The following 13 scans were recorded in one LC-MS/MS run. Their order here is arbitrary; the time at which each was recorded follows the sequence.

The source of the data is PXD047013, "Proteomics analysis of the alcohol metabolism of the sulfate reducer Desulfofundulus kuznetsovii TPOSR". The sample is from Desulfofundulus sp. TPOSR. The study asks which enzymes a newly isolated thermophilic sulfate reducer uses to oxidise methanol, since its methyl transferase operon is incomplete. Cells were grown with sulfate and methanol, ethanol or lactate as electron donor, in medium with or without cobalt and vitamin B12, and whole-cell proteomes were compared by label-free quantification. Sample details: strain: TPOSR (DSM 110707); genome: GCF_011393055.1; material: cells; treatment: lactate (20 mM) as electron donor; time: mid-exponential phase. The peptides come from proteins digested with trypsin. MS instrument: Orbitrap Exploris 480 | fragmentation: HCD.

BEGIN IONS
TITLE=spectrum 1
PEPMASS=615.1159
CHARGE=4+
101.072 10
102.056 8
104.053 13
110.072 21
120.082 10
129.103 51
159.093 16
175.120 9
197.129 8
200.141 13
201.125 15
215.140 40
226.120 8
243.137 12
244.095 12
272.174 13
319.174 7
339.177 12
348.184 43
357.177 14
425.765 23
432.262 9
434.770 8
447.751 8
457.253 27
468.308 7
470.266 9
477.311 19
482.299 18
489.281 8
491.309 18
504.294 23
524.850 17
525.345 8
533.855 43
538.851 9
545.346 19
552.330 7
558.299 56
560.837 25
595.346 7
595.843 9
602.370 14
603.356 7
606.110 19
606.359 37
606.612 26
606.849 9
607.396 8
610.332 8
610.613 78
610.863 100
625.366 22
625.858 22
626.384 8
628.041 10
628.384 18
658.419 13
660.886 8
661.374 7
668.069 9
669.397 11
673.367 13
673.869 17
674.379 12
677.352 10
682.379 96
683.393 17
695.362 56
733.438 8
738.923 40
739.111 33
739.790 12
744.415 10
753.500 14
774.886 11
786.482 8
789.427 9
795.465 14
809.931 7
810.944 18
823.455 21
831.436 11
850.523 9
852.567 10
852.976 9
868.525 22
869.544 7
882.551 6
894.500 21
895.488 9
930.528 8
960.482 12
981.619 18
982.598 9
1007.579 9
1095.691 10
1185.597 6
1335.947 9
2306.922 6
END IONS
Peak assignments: 101.072 = imm(Q); 102.056 = a1+; 110.072 = imm(H); 175.120 = y1+; 200.141 = internal AK; 215.140 = a2+; 226.120 = internal QP; 243.137 = b2+; 244.095 = internal NE; 272.174 = y2+; 339.177 = y6-H2O++; 348.184 = y6++; 357.177 = internal LNE; 425.765 = b7-H2O++; 434.770 = b7++; 447.751 = y8++; 457.253 = y4+; 470.266 = internal ILNE; 482.299 = b8-H2O++; 491.309 = b8++; 504.294 = y9++; 538.851 = b9-H2O++; 552.330 = y10-NH3++; 558.299 = y5+; 560.837 = y10++; 607.396 = b5-H2O+; 610.613 = precursor-H2O++++; 610.863 = precursor-NH3++++; 625.366 = y11++; 660.886 = b11-NH3++; 669.397 = b11++; 673.367 = y12-H2O++; 673.869 = y12-NH3++; 677.352 = y6-H2O+; 682.379 = y12++; 695.362 = y6+; 738.923 = y13++; 739.111 = y19+++; 753.500 = b6+; 795.465 = y14++; 823.455 = y7+; 850.523 = b7-H2O+; 852.976 = y15++; 868.525 = b7+; 894.500 = y8+; 981.619 = b8+; 1007.579 = y9+
Peptide: EILRIKDILNELLAKHTGQPR [confident]
tR = 40.2 min

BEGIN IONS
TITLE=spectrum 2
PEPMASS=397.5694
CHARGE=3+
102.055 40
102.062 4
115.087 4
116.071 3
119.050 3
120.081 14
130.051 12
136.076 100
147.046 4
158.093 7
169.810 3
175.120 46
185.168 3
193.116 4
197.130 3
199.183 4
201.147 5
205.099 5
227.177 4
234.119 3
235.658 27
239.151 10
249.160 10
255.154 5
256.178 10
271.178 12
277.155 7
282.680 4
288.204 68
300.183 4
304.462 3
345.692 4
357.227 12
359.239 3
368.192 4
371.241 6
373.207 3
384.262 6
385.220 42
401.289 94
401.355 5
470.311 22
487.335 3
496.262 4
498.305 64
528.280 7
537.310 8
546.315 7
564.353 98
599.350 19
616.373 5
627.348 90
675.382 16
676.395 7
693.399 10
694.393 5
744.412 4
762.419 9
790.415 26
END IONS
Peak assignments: 102.055 = imm(E); 136.076 = imm(Y); 158.093 = y1-NH3+; 175.120 = y1+; 193.116 = b3++; 199.183 = internal LL-CO; 201.147 = y3++; 227.177 = internal LL; 239.151 = b2-NH3+; 249.160 = internal YL-CO; 256.178 = b2+; 271.178 = y2-NH3+; 277.155 = internal YL; 282.680 = y4++; 288.204 = y2+; 357.227 = a3+; 368.192 = b3-NH3+; 384.262 = y3-NH3+; 385.220 = b3+; 401.289 = y3+; 470.311 = a4+; 498.305 = b4+; 528.280 = internal RELE; 537.310 = y8-H2O++; 546.315 = y8++; 564.353 = y4+; 599.350 = a5+; 627.348 = b5+; 675.382 = y5-H2O+; 693.399 = y5+; 762.419 = a6+; 790.415 = b6+
Peptide: VRELEYLLR [confident]
tR = 26.7 min

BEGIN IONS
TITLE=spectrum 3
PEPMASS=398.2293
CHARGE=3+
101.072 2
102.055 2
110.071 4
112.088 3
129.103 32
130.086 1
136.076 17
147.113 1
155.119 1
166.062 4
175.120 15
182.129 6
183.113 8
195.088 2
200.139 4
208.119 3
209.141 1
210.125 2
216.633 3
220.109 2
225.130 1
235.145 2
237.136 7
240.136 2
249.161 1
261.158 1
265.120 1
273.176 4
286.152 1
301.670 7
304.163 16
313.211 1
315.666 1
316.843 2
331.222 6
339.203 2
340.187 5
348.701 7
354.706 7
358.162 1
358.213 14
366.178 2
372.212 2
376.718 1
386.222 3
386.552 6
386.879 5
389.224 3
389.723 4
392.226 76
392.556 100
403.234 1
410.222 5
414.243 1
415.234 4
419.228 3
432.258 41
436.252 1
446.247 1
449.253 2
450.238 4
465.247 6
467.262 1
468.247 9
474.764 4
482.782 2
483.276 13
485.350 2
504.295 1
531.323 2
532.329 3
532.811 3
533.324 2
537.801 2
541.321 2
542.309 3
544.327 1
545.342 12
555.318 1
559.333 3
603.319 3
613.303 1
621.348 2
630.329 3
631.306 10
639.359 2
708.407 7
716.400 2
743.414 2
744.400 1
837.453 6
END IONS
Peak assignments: 101.072 = a1+; 102.055 = imm(E); 112.088 = imm(R-NH3); 136.076 = imm(Y); 175.120 = y1+; 200.139 = a2+; 208.119 = y3-NH3++; 210.125 = b2-H2O+; 216.633 = y3++; 273.176 = y4++; 286.152 = y2-H2O+; 304.163 = y2+; 315.666 = b5-H2O++; 339.203 = b3-NH3+; 354.706 = y5++; 372.212 = b6-H2O++; 392.226 = precursor-H2O+++; 392.556 = precursor-NH3+++; 410.222 = y6-H2O++; 414.243 = y3-H2O+; 415.234 = y3-NH3+; 419.228 = y6++; 432.258 = y3+; 467.262 = b4-H2O+; 468.247 = b4-NH3+; 474.764 = y7-NH3++; 483.276 = y7++; 532.811 = y8++; 545.342 = y4+; 630.329 = b5-H2O+; 631.306 = b5-NH3+; 708.407 = y5+; 743.414 = b6-H2O+; 744.400 = b6-NH3+; 837.453 = y6+
Peptide: QVKEYLKER [confident]
tR = 10.0 min

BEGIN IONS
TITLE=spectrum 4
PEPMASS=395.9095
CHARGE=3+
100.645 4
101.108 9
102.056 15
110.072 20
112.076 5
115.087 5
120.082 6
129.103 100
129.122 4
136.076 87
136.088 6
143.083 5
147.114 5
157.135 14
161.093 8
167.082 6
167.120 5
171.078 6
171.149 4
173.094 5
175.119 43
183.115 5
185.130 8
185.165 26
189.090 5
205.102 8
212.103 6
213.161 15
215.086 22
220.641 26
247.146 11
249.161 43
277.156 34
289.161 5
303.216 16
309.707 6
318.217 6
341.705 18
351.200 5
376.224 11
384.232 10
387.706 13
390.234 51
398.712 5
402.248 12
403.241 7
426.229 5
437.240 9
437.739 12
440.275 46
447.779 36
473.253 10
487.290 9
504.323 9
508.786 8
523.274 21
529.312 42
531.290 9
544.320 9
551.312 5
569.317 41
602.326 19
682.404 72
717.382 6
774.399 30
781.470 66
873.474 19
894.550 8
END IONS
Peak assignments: 101.108 = a1+; 102.056 = imm(E); 110.072 = imm(H); 136.076 = imm(Y); 175.119 = y1+; 185.165 = internal LV-CO; 213.161 = internal LV; 220.641 = y3++; 249.161 = internal YL-CO; 277.156 = internal YL; 303.216 = y2+; 341.705 = y5++; 376.224 = internal YLV; 390.234 = precursor-NH3+++; 440.275 = y3+; 447.779 = y7++; 487.290 = b4-NH3+; 504.323 = b4+; 529.312 = y8++; 551.312 = y4-H2O+; 569.317 = y4+; 682.404 = y5+; 781.470 = y6+; 894.550 = y7+
Peptide: KYLVLEHKR [confident]
tR = 10.0 min

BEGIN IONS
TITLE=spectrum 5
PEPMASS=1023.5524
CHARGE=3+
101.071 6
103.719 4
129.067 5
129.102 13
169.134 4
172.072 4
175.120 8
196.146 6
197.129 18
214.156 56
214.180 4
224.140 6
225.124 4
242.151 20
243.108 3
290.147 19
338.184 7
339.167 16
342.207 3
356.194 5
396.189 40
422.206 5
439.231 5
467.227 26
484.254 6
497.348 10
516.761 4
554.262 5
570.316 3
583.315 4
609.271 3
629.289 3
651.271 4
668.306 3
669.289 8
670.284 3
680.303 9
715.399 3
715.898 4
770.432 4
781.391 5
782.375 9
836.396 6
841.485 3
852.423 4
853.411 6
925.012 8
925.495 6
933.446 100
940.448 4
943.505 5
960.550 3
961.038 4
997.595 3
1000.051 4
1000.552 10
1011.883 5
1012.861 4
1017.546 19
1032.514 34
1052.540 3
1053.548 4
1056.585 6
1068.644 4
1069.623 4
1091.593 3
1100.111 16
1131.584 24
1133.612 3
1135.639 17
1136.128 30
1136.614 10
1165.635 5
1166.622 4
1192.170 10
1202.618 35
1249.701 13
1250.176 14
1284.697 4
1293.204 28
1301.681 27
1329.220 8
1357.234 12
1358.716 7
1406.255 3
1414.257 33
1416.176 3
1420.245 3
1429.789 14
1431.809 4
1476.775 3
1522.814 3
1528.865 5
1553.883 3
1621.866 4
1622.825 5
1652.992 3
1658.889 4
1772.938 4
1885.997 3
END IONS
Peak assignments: 101.071 = a1+; 129.067 = internal GA; 169.134 = internal VP-CO; 172.072 = internal NG; 175.120 = y1+; 197.129 = internal VP; 214.156 = a2+; 224.140 = b2-H2O+; 225.124 = b2-NH3+; 242.151 = b2+; 243.108 = internal NGA; 290.147 = y2+; 338.184 = b3-H2O+; 339.167 = b3-NH3+; 356.194 = b3+; 396.189 = b4-NH3+; 467.227 = y9++; 484.254 = b5+; 516.761 = y10++; 554.262 = b6-NH3+; 609.271 = y5+; 668.306 = b7-H2O+; 669.289 = b7-NH3+; 680.303 = y6+; 715.399 = y14++; 715.898 = y14++ isotope; 781.391 = b8-H2O+; 782.375 = b8-NH3+; 836.396 = y8+; 852.423 = b9-H2O+; 853.411 = b9-NH3+; 925.012 = b18-H2O++; 925.495 = b18-NH3++; 933.446 = y9+; 940.448 = b10-NH3+; 943.505 = y18++; 1000.051 = y19++; 1017.546 = precursor-H2O+++; 1032.514 = y10+; 1052.540 = b11-H2O+; 1053.548 = b11-H2O+ isotope; 1056.585 = y20++; 1091.593 = y21-NH3++; 1100.111 = y21++; 1131.584 = y11+; 1135.639 = y22++; 1165.635 = b12-H2O+; 1166.622 = b12-NH3+; 1192.170 = y23++; 1202.618 = y12+; 1249.701 = y24++; 1284.697 = y25-NH3++; 1293.204 = y25++; 1301.681 = y13+; 1357.234 = y27++; 1414.257 = y28++; 1429.789 = y14+; 1528.865 = y15+; 1621.866 = b16-H2O+; 1622.825 = b16-NH3+; 1772.938 = y17+; 1885.997 = y18+
Peptide: QINGASDLASLLLDEVKVAVVPGVAFGDDR [confident]
tR = 56.0 min

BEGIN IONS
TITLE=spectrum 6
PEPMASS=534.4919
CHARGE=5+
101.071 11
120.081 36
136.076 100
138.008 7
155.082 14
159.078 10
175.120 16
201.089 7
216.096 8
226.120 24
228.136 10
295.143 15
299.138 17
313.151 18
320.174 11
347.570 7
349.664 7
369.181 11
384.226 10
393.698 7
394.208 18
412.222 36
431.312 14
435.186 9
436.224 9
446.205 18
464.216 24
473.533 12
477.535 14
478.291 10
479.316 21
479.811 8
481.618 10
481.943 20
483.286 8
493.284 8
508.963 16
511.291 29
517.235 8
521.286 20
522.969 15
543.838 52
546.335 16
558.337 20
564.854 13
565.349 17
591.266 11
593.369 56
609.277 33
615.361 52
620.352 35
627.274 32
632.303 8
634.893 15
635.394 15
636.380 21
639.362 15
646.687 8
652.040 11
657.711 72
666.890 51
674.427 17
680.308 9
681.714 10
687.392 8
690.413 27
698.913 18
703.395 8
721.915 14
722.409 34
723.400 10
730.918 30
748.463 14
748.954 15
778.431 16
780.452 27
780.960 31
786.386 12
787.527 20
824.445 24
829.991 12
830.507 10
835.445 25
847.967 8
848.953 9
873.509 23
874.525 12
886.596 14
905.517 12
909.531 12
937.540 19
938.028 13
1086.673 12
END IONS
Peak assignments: 101.071 = imm(Q); 120.081 = imm(F); 136.076 = imm(Y); 155.082 = internal PG; 159.078 = b2+; 175.120 = y1+; 201.089 = internal EA; 226.120 = internal APG; 228.136 = internal VQ; 299.138 = b4-H2O+; 313.151 = internal PGAS; 412.222 = internal PGASV; 431.312 = y3+; 436.224 = a5+; 446.205 = b5-H2O+; 464.216 = b5+; 479.316 = y8++; 511.291 = internal PGASVV; 543.838 = y9++; 546.335 = y4+; 593.369 = y10++; 609.277 = b6-H2O+; 627.274 = b6+; 634.893 = y11-CH4SO++; 635.394 = y11-CH4SO++ isotope; 657.711 = y18+++; 666.890 = y11++; 674.427 = y5+; 680.308 = b7-H2O+; 721.915 = y12-H2O++; 722.409 = y12-NH3++; 730.918 = y12++; 780.452 = y13++; 780.960 = y13++ isotope; 787.527 = y6+; 829.991 = y14++; 873.509 = y15++; 886.596 = y7+; 937.540 = y17++; 1086.673 = y9+
Peptide: TGSAFYAPGASVVQM[Oxidation]VEAVLKDKKR [confident]
tR = 39.2 min

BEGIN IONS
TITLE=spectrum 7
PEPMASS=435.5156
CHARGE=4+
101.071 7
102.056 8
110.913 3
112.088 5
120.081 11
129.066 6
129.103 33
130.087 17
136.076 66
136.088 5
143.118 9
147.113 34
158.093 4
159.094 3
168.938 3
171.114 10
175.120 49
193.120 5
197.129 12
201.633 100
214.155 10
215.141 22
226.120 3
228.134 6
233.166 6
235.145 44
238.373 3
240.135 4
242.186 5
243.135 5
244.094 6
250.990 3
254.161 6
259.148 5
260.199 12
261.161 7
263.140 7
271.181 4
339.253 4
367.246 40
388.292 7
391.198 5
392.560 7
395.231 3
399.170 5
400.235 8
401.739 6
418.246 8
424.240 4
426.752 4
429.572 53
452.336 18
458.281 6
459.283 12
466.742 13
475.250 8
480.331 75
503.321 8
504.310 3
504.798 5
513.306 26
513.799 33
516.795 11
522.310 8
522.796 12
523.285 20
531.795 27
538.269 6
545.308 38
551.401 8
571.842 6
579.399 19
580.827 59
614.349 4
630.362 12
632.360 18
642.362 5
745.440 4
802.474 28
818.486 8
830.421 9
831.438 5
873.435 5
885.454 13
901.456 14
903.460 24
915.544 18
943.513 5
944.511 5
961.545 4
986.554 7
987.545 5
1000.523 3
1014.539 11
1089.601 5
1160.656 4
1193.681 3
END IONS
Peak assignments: 112.088 = imm(R-NH3); 129.103 = y1-H2O+; 130.087 = y1-NH3+; 136.076 = imm(Y); 147.113 = y1+; 175.120 = b3-H2O++; 228.134 = internal VAG; 240.135 = internal PAA; 242.186 = y2-H2O+; 244.094 = internal AGD; 254.161 = b2+; 260.199 = y2+; 339.253 = a3+; 367.246 = b3+; 452.336 = a4+; 459.283 = y8++; 480.331 = b4+; 516.795 = y9++; 545.308 = y10++; 551.401 = a5+; 579.399 = b5+; 580.827 = y11++; 630.362 = y12++; 818.486 = y7+; 1089.601 = y10+; 1160.656 = y11+
Peptide: RPLLVAGDVYRPAAIK [confident]
Further peaks fit a co-eluting peptide: YVQLGLEDKIK/3 at m/z 435.92, with 263.140 = b2+; 388.292 = y3+; 391.198 = b3+; 503.321 = y4+; 632.360 = y5+; 802.474 = y7+
tR = 22.9 min

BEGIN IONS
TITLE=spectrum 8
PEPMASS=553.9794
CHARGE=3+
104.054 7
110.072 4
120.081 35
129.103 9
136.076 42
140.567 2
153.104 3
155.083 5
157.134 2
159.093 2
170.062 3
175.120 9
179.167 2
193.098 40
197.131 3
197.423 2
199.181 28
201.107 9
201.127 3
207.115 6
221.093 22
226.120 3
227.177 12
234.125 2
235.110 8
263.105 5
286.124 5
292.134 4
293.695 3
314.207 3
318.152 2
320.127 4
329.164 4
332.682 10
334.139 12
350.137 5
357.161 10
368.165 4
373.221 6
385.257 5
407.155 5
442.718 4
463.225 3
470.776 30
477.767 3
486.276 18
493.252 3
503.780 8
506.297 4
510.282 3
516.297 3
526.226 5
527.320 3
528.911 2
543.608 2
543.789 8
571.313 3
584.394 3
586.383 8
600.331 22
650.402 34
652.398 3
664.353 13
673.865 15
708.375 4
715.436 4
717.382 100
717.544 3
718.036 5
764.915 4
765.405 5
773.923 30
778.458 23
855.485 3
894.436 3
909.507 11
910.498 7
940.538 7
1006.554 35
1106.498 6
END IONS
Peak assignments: 120.081 = imm(F); 175.120 = y1+; 199.181 = a2+; 227.177 = b2+; 293.695 = y5++; 314.207 = b3+; 486.276 = y9++; 543.789 = y10++; 586.383 = y5+; 600.331 = y11++; 673.865 = y12++; 708.375 = y13-H2O++; 717.382 = y13++; 764.915 = y14-H2O++; 765.405 = y14-NH3++; 773.923 = y14++
Peptide: ILSFLDQAADLAARR [confident]
tR = 37.2 min

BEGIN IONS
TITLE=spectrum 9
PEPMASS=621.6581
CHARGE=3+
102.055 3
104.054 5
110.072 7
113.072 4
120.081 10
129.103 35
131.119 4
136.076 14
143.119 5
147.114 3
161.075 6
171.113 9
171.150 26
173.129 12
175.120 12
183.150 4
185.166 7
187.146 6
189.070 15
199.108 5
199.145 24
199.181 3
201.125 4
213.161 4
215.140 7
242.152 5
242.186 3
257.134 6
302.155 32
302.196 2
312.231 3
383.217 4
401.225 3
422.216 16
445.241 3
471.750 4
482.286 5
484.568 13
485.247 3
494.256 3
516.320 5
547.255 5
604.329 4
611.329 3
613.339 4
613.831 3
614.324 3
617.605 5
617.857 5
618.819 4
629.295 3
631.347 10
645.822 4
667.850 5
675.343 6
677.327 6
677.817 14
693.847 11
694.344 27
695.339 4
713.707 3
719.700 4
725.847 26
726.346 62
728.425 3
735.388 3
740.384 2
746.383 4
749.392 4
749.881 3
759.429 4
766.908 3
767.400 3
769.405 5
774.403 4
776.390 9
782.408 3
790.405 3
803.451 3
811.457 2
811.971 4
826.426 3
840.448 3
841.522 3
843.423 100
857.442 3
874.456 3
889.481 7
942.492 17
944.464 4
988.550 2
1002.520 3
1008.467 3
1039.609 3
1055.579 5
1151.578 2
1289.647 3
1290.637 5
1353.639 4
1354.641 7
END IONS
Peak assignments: 102.055 = imm(E); 104.054 = imm(M); 110.072 = imm(H); 120.081 = imm(F); 136.076 = imm(Y); 171.150 = a2+; 175.120 = y1+; 199.145 = b2+; 312.231 = b3+; 383.217 = y3+; 482.286 = y4+; 611.329 = y5+; 677.327 = y11++; 693.847 = y12-CH4SO++; 725.847 = y12++; 774.403 = y6+; 944.464 = y8-CH4SO+; 1008.467 = y8+; 1353.639 = y11+
Peptide: VVITPPTFSM[Oxidation]YEVHAR [confident]
tR = 28.8 min

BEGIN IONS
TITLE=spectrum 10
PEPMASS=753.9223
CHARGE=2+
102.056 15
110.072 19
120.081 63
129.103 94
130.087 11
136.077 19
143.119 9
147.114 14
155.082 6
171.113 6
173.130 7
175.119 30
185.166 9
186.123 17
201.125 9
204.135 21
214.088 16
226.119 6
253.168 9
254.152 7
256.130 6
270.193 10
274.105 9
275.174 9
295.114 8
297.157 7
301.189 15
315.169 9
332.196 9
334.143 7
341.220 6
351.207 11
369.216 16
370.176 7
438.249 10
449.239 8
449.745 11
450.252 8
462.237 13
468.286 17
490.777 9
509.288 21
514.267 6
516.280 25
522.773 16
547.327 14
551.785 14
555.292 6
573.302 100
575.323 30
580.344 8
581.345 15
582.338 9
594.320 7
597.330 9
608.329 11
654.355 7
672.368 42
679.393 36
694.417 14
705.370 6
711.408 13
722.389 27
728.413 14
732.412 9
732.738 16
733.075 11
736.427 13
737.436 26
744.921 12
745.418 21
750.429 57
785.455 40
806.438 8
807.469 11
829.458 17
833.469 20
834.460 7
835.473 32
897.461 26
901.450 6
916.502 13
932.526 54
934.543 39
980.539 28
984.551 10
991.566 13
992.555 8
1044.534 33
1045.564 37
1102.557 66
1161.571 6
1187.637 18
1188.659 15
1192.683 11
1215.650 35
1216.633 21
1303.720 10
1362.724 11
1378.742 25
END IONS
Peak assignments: 102.056 = imm(E); 120.081 = imm(F); 129.103 = y1-H2O+; 130.087 = y1-NH3+; 147.114 = y1+; 186.123 = b2+; 204.135 = y2+; 254.152 = internal VGP; 275.174 = y3+; 297.157 = b3-H2O+; 315.169 = b3+; 332.196 = y4+; 334.143 = internal GEF; 370.176 = internal PSGAG; 462.237 = b4+; 516.280 = y6+; 547.327 = a5+; 555.292 = y7-H2O+; 573.302 = y7+; 575.323 = b5+; 608.329 = b12-NH3++; 654.355 = y8-H2O+; 672.368 = y8+; 705.370 = b6-NH3+; 722.389 = b6+; 744.921 = precursor-H2O++; 745.418 = precursor-NH3++; 785.455 = y9+; 835.473 = b7+; 932.526 = y10+; 934.543 = b8+; 991.566 = b9+; 1192.683 = y12+; 1215.650 = b12-NH3+; 1303.720 = b13+; 1378.742 = y14+
Peptide: KGEFLFLVGPSGAGK [confident]
Further peaks fit a co-eluting peptide: LRPVDFTSEGIFM[Oxidation]AGLAHGPK/3 at m/z 753.73, with 270.193 = b2+; 301.189 = y3+; 438.249 = y4+; 509.288 = y5+; 581.345 = b5+; 679.393 = y7+; 728.413 = b6+; 750.429 = y8+; 829.458 = b7+; 897.461 = y9+; 1044.534 = y10+; 1102.557 = b10+
tR = 31.9 min

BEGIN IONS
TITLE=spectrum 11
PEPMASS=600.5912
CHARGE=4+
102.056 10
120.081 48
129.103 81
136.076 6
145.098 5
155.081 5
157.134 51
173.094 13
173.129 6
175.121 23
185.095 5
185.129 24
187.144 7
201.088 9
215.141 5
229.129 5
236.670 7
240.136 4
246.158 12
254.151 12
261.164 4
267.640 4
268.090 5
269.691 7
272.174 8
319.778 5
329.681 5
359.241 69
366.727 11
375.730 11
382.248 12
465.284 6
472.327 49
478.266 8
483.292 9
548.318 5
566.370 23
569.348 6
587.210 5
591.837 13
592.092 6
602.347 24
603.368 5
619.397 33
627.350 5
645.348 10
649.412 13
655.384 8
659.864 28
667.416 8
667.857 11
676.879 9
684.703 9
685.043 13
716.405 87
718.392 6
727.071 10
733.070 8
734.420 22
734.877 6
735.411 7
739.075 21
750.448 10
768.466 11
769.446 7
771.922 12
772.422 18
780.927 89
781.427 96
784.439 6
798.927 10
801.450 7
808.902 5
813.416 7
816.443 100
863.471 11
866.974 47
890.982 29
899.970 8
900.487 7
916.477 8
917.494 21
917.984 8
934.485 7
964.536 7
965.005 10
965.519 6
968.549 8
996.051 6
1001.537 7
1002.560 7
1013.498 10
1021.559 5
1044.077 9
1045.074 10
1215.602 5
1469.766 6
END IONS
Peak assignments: 102.056 = imm(E); 120.081 = imm(F); 145.098 = internal TA-CO; 155.081 = internal PG; 157.134 = a2+; 173.094 = internal TA; 175.121 = y1+; 185.129 = b2+; 201.088 = internal AE; 229.129 = y2-NH3+; 236.670 = y4++; 246.158 = y2+; 254.151 = internal PGV; 359.241 = y3+; 375.730 = b8-H2O++; 382.248 = internal KPGV; 472.327 = y4+; 566.370 = b6+; 602.347 = y10++; 619.397 = y5+; 649.412 = b7-H2O+; 659.864 = y11++; 667.416 = b7+; 676.879 = b13++; 716.405 = y12++; 734.420 = y6+; 739.075 = y20+++; 750.448 = b8-H2O+; 768.466 = b8+; 771.922 = y13-H2O++; 772.422 = y13-NH3++; 780.927 = y13++; 781.427 = y13++ isotope; 816.443 = y14++; 863.471 = y7+; 866.974 = y15++; 890.982 = b17++; 916.477 = y8-H2O+; 917.494 = y16++; 968.549 = b10+; 1044.077 = y19++
Peptide: AIKPGVTTAELDRLAEDFILAR [confident]
tR = 45.4 min

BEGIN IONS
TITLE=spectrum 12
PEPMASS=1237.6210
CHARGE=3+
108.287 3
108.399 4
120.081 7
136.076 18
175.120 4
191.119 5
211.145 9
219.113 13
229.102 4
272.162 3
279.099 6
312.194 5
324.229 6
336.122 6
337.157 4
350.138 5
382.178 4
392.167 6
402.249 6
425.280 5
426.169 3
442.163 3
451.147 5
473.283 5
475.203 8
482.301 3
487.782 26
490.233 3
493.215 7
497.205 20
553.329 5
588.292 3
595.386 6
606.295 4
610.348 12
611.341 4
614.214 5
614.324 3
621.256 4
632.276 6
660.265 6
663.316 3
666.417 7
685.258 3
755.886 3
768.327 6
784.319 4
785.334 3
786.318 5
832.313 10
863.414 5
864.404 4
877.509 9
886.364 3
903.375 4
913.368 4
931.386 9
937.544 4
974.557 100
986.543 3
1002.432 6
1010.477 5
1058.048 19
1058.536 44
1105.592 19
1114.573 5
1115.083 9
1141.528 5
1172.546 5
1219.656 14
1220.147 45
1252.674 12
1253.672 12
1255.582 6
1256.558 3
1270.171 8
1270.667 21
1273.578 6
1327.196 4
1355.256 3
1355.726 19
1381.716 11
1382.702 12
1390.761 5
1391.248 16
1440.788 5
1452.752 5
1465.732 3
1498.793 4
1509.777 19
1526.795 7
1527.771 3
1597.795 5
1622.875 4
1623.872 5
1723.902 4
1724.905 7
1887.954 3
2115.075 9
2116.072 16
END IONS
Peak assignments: 120.081 = imm(F); 136.076 = imm(Y); 175.120 = y1+; 191.119 = a2+; 211.145 = internal PL; 219.113 = b2+; 229.102 = internal PM; 272.162 = internal GLT; 279.099 = internal YD; 312.194 = internal LTP; 324.229 = internal PLL; 336.122 = internal DYG; 350.138 = internal AYD; 382.178 = b3+; 392.167 = internal PMY; 402.249 = y4+; 425.280 = internal LTPL; 442.163 = internal YDY; 451.147 = internal DYGD; 473.283 = y5+; 487.782 = y10++; 493.215 = internal PMYT; 497.205 = b4+; 606.295 = internal PMYTL; 610.348 = y6+; 632.276 = a5+; 660.265 = b5+; 663.316 = internal PMYTLG; 832.313 = b7+; 877.509 = y9+; 913.368 = b8-H2O+; 931.386 = b8+; 974.557 = y10+; 1002.432 = b9+; 1058.048 = y20++; 1105.592 = y11+; 1114.573 = y21++; 1115.083 = y21++ isotope; 1172.546 = b11+; 1219.656 = y23++; 1252.674 = y12+; 1253.672 = y12+ isotope; 1255.582 = b12-H2O+; 1270.171 = y24++; 1270.667 = y24++ isotope; 1273.578 = b12+; 1381.716 = y13+; 1390.761 = y27++; 1452.752 = y14+; 1465.732 = b14-H2O+; 1509.777 = y15+; 1622.875 = y16+; 1623.872 = y16+ isotope; 1723.902 = y17+; 1724.905 = y17+ isotope; 2115.075 = y20+; 2116.072 = y20+ isotope
Peptide: FAYDYGDVAGLTPLLPMYTLGAEFMPPGIHAGGLR [confident]
tR = 55.9 min

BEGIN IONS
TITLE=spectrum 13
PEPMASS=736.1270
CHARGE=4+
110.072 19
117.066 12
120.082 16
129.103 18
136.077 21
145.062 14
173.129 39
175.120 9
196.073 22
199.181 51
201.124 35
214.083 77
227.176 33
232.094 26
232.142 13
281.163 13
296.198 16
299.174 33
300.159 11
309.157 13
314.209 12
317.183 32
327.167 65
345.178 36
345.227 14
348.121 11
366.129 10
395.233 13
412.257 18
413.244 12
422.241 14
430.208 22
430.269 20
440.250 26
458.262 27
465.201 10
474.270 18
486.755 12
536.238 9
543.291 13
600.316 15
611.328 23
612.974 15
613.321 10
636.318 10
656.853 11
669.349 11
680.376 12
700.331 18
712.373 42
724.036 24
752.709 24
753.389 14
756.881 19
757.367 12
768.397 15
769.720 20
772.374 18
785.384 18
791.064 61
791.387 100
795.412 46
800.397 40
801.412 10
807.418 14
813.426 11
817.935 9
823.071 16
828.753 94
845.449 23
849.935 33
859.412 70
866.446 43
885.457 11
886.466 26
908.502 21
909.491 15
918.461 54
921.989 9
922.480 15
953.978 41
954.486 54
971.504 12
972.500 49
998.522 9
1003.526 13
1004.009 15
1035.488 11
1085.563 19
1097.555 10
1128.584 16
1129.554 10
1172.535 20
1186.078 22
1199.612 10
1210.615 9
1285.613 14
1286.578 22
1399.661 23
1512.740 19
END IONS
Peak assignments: 110.072 = imm(H); 117.066 = a2+; 136.077 = imm(Y); 145.062 = b2+; 173.129 = internal SL-CO; 175.120 = y1+; 199.181 = internal LL-CO; 201.124 = internal SL; 214.083 = b3-H2O+; 227.176 = internal LL; 232.094 = b3+; 232.142 = y2+; 296.198 = internal SLL-H2O; 300.159 = internal ELG; 314.209 = internal SLL; 317.183 = a4+; 327.167 = b4-H2O+; 345.178 = b4+; 345.227 = y3+; 348.121 = internal DSY-H2O; 366.129 = internal DSY; 430.208 = y7++; 430.269 = a5+; 440.250 = b5-H2O+; 458.262 = b5+; 465.201 = internal DSYV; 474.270 = y4+; 486.755 = y8++; 543.291 = y9++; 600.316 = y10++; 611.328 = y5+; 613.321 = b12-H2O++; 636.318 = y17+++; 656.853 = y11++; 669.349 = y18+++; 712.373 = y6+; 752.709 = y20+++; 768.397 = y14-CH4SO++; 791.064 = y21+++; 791.387 = y14-H2O++; 795.412 = y7-CH4SO+; 800.397 = y14++; 817.935 = y15-CH4SO++; 828.753 = y22+++; 849.935 = y15++; 859.412 = y7+; 866.446 = y23+++; 886.466 = y16-CH4SO++; 908.502 = y8-CH4SO+; 918.461 = y16++; 953.978 = y17++; 954.486 = y8-H2O+; 972.500 = y8+; 1003.526 = y18++; 1085.563 = y9+; 1186.078 = y21++; 1199.612 = y10+
Peptide: GSSLLIDSYVAHVGDDINLIM[Oxidation]THELGR [confident]
tR = 44.5 min